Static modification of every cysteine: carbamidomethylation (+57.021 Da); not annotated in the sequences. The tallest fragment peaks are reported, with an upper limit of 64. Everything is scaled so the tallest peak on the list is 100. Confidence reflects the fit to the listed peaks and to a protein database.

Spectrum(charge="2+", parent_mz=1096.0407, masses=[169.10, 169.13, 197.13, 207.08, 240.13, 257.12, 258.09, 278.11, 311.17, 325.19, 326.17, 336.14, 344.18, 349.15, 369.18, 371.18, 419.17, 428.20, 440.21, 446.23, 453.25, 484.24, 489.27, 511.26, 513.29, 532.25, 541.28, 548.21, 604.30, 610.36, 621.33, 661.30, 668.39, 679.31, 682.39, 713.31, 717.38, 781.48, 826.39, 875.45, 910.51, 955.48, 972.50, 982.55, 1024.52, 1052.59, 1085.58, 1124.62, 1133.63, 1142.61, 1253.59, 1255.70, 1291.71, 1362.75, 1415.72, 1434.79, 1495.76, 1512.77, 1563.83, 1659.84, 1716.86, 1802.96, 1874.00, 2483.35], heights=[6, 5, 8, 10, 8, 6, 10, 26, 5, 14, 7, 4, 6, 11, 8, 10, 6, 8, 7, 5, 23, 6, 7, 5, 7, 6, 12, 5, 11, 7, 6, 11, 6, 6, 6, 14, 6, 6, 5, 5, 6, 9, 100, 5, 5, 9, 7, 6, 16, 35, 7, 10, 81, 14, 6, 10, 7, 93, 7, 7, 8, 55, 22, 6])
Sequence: LTEMGFPCIGLPGTIDNDIK (prob. 0.99)
PTMs: only the fixed ones
Monoisotopic mass: 2190.0701 Da
Cleavages seen: 13 of 19
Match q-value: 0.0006
Species: Enterobacter cloacae
Annotation:
y4: 489.27
y5: 604.30
y6: 717.38
y8: 875.45
y9: 972.50
y10: 1085.58
y11: 1142.61
y12: 1255.70
y13: 1415.72
y14: 1512.77
y15: 1659.84
y16: 1716.86
b3: 344.18
b5: 532.25
b6: 679.31
y9-NH3: 955.48
y14-NH3: 1495.76
b2-H2O: 197.13
b3-H2O: 326.17
b6-H2O: 661.30
int. PC: 258.09
int. GLPG: 325.19
int. MGF: 336.14
int. PCI: 371.18
int. PCIG: 428.20
int. PGTID: 484.24
int. PCIGL: 541.28

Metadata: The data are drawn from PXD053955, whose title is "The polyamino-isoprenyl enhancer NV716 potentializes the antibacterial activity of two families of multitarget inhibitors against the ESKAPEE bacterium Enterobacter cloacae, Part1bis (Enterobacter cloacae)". Origin (species): Enterobacter cloacae. Recorded for this sample: strain: ATCC 23355; material: cell lysate; extract: streptavidin enrichment of click-labelled proteins. enzyme=trypsin. Source instrument: Q Exactive Plus. Where isotope peaks gave a fragment's charge, it was converted to its singly charged m/z.